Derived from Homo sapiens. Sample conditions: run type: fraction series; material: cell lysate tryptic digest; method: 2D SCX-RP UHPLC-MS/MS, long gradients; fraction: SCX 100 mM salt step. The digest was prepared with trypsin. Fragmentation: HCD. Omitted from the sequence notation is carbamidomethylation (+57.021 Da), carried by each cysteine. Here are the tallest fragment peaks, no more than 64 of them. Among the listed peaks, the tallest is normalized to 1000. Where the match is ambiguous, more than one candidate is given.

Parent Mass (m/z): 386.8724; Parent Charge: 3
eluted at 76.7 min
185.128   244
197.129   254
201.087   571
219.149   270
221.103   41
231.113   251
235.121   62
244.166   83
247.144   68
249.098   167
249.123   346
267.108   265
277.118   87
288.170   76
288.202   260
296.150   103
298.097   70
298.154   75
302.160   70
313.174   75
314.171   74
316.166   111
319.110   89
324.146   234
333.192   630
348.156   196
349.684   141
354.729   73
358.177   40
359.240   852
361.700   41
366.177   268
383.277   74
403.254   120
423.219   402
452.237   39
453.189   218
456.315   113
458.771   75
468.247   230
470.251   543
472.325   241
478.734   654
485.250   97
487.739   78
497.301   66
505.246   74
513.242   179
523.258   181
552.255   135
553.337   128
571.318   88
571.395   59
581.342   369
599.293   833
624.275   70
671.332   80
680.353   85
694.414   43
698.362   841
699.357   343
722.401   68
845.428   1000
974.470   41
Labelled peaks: 333.192: y2, 470.251: y3, 599.293: y4, 698.362: y5, 349.684: y5 2+, 845.428: y6, 423.219: y6 2+, 974.470: y7, 487.739: y7 2+, 523.258: y8 2+, 185.128: b2, 314.171: b3, 316.166: y2-NH3, 452.237: y3-H2O, 680.353: y5-H2O, 478.734: y7-H2O 2+, 201.087: AQ[Deamidated] internal, 219.149: FV-CO internal, 247.144: FV internal, 249.098: EH-H2O internal, 249.123: Q[Deamidated]F-CO internal, 267.108: EH internal, 277.118: Q[Deamidated]F internal, 296.150: HW-CO internal, 324.146: HW internal, 348.156: AQ[Deamidated]F internal, 366.177: VEH internal, 453.189: EHW internal, 513.242: FVEH internal, 552.255: VEHW internal
Rank 1: LAQ[Deamidated]FVEHWK, confident
Chemical formula: C56H79N13O14; Calculated mass: 1157.5869 Da; Precursor error: +7.3 ppm; Intensity explained: 65%; Observed mass: 1157.595 Da; Order not shown by the fragments: W8-K9